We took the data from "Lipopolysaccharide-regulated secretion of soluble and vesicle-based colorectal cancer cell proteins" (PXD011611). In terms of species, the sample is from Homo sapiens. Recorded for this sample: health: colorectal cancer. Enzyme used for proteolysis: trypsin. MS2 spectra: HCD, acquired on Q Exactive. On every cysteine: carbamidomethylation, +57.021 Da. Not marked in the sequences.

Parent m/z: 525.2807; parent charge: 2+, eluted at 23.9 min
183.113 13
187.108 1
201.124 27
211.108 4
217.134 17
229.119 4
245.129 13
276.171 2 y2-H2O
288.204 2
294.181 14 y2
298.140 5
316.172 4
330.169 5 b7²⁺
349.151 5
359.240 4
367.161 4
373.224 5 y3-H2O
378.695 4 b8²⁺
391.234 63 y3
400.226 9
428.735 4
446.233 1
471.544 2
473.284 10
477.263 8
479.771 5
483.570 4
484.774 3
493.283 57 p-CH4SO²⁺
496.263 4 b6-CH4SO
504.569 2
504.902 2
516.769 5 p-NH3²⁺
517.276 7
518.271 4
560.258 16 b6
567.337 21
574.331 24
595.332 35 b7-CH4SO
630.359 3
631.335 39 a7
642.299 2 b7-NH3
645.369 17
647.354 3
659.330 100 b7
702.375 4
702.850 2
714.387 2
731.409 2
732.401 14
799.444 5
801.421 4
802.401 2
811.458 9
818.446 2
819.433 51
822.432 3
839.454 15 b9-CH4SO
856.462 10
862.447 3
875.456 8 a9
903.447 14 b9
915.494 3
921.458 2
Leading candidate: RAM(ox)GGAVPFK
Chance of being right: 0.98
Calculated mass: 1048.5488 Da
Mass error: -1.8 ppm
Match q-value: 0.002
Protein match: Phosphoserine phosphatase (PSPH, P78330)
Location: 50-59
Residues the ladder does not order: R1-A6